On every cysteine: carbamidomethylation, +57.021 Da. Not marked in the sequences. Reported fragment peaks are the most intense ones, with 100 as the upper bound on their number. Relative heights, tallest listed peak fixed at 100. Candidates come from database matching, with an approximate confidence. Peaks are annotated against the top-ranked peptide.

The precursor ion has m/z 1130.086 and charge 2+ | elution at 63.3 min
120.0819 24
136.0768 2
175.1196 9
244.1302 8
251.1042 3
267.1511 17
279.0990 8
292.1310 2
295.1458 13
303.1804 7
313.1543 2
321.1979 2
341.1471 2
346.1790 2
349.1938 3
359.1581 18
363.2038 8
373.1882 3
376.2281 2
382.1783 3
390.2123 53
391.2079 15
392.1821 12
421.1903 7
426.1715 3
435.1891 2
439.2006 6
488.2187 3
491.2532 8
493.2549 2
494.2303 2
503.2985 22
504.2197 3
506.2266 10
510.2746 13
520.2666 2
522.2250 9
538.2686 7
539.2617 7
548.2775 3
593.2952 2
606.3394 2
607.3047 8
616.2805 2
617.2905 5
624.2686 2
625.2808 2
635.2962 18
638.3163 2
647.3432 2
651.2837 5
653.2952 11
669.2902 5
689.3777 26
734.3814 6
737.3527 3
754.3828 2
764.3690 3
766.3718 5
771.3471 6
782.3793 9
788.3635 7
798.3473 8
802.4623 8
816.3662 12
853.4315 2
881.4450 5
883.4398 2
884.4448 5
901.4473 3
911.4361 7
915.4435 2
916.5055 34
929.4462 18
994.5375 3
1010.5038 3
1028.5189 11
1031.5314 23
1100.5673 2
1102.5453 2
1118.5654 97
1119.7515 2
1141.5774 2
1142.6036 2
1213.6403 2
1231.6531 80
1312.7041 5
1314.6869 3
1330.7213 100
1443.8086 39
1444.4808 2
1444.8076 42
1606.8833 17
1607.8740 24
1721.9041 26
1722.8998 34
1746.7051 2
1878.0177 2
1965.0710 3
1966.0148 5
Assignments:
175.1196 y1 +R
303.1804 y2 +Q
390.2123 y3 +S
503.2985 y4 +I
689.3777 y5 +W
802.4623 y6 +L
916.5055 y7 +N
1031.5314 y8 +D
1118.5654 y9 +S
1231.6531 y10 +I
1330.7213 y11 +V
1443.8086 y12 +I
1606.8833 y13 +Y
1721.9041 y14 +D
295.1458 b2 +FF
382.1783 b3 +S
439.2006 b4 +G
538.2686 b5 +V
653.2952 b6 +D
816.3662 b7 +Y
929.4462 b8 +I
1028.5189 b9 +V
373.1882 y3-NH3
1100.5673 y9-H2O
1213.6403 y10-H2O
1312.7041 y11-H2O
421.1903 b4-H2O
520.2666 b5-H2O
798.3473 b7-H2O
911.4361 b8-H2O
1010.5038 b9-H2O
267.1511 a2
510.2746 a5
788.3635 a7
901.4473 a8
244.1302 int SGV
251.1042 int DY-CO
279.0990 int DY
292.1310 int FSG
359.1581 int SGVD
376.2281 int YIV
392.1821 int DYI
435.1891 int GVDY
491.2532 int VDYI
120.0819 imm(F)
136.0768 imm(Y)
1444.8076 y12 isotope
1607.8740 y13 isotope
1722.8998 y14 isotope
Leading candidate: FFSGVDYIVISDNLWISQR (confidence 99%)
PTMs: none | Monoisotopic mass: 2258.1372 Da | Explained intensity: 81% | Species: Homo sapiens | Order not shown by the fragments: none

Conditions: The sample originates from Homo sapiens. The proteins had been digested by trypsin. Dissociation method: HCD.